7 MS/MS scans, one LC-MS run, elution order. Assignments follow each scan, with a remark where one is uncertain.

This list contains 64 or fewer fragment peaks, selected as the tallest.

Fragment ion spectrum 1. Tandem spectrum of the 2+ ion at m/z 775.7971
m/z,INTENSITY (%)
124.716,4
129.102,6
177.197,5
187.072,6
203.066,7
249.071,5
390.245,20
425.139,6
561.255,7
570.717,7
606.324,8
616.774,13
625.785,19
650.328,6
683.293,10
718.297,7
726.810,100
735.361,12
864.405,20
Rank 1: SDES[Phospho]STEETDKSR
Posterior probability: 0.60
Also possible: SDESS[Phospho]TEETDKSR, probability 0.30; SDESST[Phospho]EETDKSR, probability 0.10
Same sequence; the site is what is uncertain.
Protein match: THO complex subunit 2 (THOC2, Q8NI27) | Location: 1219-1231 | Taxon: Homo sapiens
Marked peaks (top candidate):
  203.066 b2+
  390.245 y3+
  561.255 y10-H3PO4++
  606.324 y5+
  625.785 y11-H3PO4++
  683.293 y12-H3PO4++
  726.810 p-H3PO4++
  735.361 y6+
  864.405 y7+

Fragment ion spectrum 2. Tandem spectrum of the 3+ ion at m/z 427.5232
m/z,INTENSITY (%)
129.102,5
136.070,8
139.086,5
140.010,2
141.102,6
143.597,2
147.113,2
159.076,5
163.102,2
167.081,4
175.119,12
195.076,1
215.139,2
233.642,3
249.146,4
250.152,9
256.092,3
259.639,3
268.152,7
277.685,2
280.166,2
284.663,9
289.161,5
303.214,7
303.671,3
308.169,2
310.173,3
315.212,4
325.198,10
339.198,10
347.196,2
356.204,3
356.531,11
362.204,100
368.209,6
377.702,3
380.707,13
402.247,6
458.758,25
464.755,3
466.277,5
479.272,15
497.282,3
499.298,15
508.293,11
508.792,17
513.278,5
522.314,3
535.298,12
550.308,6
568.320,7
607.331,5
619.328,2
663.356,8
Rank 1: S[Phospho]VRPGAS[Phospho]YKR
Posterior probability: 0.90
Modified residues: phosphorylation on S1 and phosphorylation on S7 | Protein match: Periphilin-1 (PPHLN1, Q8NEY8) | Location: 172-181 | Taxon: Homo sapiens | Stretches of unproven order: S1-S7
Marked peaks:
  140.010 a1+
  143.597 y2-NH3++
  163.102 b3-H3PO4++
  175.119 y1+
  233.642 y3++
  268.152 y4-H3PO4++
  303.214 y2+
  303.671 y5-H3PO4++
  325.198 b3-H3PO4+
  380.707 y7-H3PO4++
  458.758 y8-H3PO4++
  466.277 y3+
  479.272 b5-H3PO4+
  508.293 y9-H3PO4++
  535.298 y4-H3PO4+
  550.308 b6-H3PO4+
  663.356 y6-H3PO4+

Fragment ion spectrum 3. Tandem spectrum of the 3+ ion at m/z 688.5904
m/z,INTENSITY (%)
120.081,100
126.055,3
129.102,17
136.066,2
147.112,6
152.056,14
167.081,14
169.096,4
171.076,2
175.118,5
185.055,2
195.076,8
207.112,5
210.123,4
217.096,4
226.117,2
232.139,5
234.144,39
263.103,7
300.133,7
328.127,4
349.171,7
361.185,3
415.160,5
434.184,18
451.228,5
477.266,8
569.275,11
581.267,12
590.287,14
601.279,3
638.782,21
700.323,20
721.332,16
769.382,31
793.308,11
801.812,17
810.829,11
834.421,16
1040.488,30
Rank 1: [Gln->pyro-Glu]-QSFDDNDS[Phospho]EELEDKDSK
Posterior probability: 0.99
Modified residues: cyclisation to pyroglutamate on the N-terminus and phosphorylation on S8 | Protein match: Eukaryotic translation initiation factor 5B (EIF5B, O60841) | Location: 106-122 | Taxon: Homo sapiens | Stretches of unproven order: Q1-E10, E12-D13
Marked peaks:
  120.081 imm. F
  129.102 y1-H2O+
  147.112 y1+
  171.076 a2+
  234.144 y2+
  263.103 int FD
  328.127 b3-H2O+
  349.171 y3+
  477.266 y4+
  581.267 y10-H3PO4++
  638.782 y11-H3PO4++
  721.332 y6+
  810.829 y14-H3PO4++
  834.421 y7+

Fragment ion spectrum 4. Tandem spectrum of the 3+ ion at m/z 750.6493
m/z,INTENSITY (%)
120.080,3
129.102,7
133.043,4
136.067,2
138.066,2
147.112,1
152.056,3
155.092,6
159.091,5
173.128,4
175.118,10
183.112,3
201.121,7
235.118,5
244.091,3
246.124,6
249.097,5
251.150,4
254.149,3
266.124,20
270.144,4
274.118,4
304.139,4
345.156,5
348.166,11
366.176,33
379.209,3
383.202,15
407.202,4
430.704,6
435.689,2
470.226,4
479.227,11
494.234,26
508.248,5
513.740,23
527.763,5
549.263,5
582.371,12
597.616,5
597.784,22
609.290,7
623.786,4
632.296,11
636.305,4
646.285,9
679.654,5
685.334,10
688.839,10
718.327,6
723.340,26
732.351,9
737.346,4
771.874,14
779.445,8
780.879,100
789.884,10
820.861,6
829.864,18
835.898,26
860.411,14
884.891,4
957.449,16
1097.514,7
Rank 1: DLHQPSLS[Phospho]PAS[Phospho]PHSQGFER
Posterior probability: 0.75
Also possible: DLHQPS[Phospho]LSPAS[Phospho]PHSQGFER, probability 0.20
Same sequence; the site is what is uncertain.
Protein match: Oxysterol-binding protein-related protein 8 (OSBPL8, Q9BZF1) | Location: 58-76 | Taxon: Homo sapiens
Marked peaks (top candidate):
  120.080 imm. F
  175.118 y1+
  201.121 a2+
  348.166 b3-H2O+
  366.176 b3+
  379.209 int LHQ
  430.704 y7++
  470.226 y8-H2O++
  479.227 y8++
  494.234 b4+
  508.248 y4+
  513.740 y9-H3PO4++
  549.263 y10-H3PO4++
  597.784 y11-H3PO4++
  636.305 y5+
  723.340 y6+
  829.864 y15-H3PO4++
  957.449 y8+
  1097.514 y10-H3PO4+

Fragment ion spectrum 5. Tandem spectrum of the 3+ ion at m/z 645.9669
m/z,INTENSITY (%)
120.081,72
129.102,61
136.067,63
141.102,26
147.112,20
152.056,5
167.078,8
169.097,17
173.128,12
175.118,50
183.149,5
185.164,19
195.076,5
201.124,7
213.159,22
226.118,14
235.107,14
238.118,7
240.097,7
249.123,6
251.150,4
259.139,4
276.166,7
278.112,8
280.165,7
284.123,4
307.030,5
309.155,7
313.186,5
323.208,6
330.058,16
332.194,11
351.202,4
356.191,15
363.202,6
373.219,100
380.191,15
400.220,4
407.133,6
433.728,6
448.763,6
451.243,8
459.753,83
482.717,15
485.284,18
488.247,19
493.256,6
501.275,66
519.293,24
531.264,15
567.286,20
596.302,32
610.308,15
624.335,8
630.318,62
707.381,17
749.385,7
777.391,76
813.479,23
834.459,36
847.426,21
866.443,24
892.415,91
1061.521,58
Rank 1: KYGGISTAS[Phospho]VDFEQPTR
Posterior probability: 0.60
Also possible: KYGGIS[Phospho]TASVDFEQPTR, probability 0.25; KYGGIST[Phospho]ASVDFEQPTR, probability 0.15
Same sequence; the site is what is uncertain.
Protein match: RNA-binding protein 10 (RBM10, P98175) | Location: 837-853 | Taxon: Homo sapiens
Marked peaks (top candidate):
  120.081 imm. F
  173.128 int IS-CO
  175.118 y1+
  201.124 int IS
  226.118 int QP
  259.139 y2-NH3+
  276.166 y2+
  278.112 int YGG
  356.191 y3-NH3+
  373.219 y3+
  380.191 y6-H2O++
  501.275 y4+
  519.293 b5+
  531.264 b11-H3PO4++
  630.318 y5+
  777.391 y6+
  847.426 b9-H3PO4+
  892.415 y7+
  1061.521 b11-H3PO4+

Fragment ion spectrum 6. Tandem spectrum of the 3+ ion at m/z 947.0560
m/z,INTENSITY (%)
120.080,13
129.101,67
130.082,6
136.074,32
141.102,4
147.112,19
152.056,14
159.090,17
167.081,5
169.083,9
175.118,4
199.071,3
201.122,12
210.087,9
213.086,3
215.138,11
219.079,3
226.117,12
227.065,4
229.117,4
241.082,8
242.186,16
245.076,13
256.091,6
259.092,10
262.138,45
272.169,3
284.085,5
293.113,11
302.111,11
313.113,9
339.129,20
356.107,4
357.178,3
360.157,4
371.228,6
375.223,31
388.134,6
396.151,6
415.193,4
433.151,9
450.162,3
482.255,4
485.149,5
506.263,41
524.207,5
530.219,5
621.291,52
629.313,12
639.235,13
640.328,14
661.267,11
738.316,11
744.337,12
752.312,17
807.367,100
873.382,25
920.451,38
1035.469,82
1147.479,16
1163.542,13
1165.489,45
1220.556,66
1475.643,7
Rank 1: LKEEEDEYETS[Phospho]GEGQDIWDMLDK
Posterior probability: 0.95
Also possible: LKEEEDEYET[Phospho]SGEGQDIWDMLDK, probability 0.05
Same sequence; the site is what is uncertain.
Modified residues: phosphorylation on S11 | Protein match: Tyrosyl-DNA phosphodiesterase 1 (TDP1, Q9NUW8) | Location: 138-160 | Taxon: Homo sapiens | Stretches of unproven order: L1-K2, Y8-E9, T10-E13
Marked peaks (top candidate):
  129.101 y1-H2O+
  136.074 imm. Y
  147.112 y1+
  159.090 imm. W
  201.122 int DI-CO
  227.065 int ED-H2O
  229.117 int DI
  241.082 int EE-H2O
  242.186 b2+
  245.076 int ED
  259.092 int EE
  262.138 y2+
  293.113 int EY
  302.111 int WD
  357.178 int QDI
  360.157 int DML
  371.228 b3+
  375.223 y3+
  388.134 int EEE
  415.193 int DIW
  433.151 int WDM
  482.255 b4-H2O+
  506.263 y4+
  530.219 int DIWD
  621.291 y5+
  629.313 b5+
  744.337 b6+
  807.367 y6+
  873.382 b7+
  920.451 y7+
  1035.469 y8+
  1147.479 b9-H2O+
  1163.542 y9+
  1165.489 b9+
  1220.556 y10+
  1475.643 y13-H3PO4+

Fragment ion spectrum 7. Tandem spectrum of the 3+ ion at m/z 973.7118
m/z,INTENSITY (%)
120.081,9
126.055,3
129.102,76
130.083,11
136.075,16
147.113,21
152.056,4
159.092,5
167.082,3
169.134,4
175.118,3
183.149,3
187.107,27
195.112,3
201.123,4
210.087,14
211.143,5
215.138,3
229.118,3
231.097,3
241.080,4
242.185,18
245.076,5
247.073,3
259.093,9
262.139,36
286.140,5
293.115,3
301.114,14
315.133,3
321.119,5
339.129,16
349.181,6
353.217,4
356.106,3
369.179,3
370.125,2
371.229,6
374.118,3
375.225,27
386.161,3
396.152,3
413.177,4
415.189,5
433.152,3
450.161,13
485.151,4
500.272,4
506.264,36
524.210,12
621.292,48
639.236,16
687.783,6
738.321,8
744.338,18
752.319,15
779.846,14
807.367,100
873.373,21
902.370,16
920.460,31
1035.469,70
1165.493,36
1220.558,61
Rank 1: LKEEEDEYET[Phospho]S[Phospho]GEGQDIWDMLDK
Posterior probability: 0.70
Also possible: LKEEEDEY[Phospho]ETS[Phospho]GEGQDIWDMLDK, probability 0.25; LKEEEDEY[Phospho]ET[Phospho]SGEGQDIWDMLDK, probability 0.05
Same sequence; the site is what is uncertain.
Protein match: Tyrosyl-DNA phosphodiesterase 1 (TDP1, Q9NUW8) | Location: 138-160 | Taxon: Homo sapiens
Marked peaks (top candidate):
  129.102 y1-H2O+
  136.075 imm. Y
  147.113 y1+
  159.092 imm. W
  201.123 int DI-CO
  229.118 int DI
  231.097 int EE-CO
  241.080 int EE-H2O
  242.185 b2+
  245.076 int ED
  247.073 int DM
  259.093 int EE
  262.139 y2+
  293.115 int EY
  301.114 int GQD
  353.217 b3-H2O+
  356.106 int EED-H2O
  371.229 b3+
  374.118 int EED
  375.225 y3+
  433.152 int WDM
  500.272 b4+
  506.264 y4+
  621.292 y5+
  738.321 y13-H3PO4++
  744.338 b6+
  807.367 y6+
  873.373 b7+
  920.460 y7+
  1035.469 y8+
  1165.493 b9+
  1220.558 y10+

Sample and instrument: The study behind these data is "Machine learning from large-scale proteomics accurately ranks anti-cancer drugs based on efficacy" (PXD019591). Taxonomy: Homo sapiens. Recorded for this sample: material: cancer cell line. Peptides were produced with trypsin as the protease. The data come from Q Exactive Plus.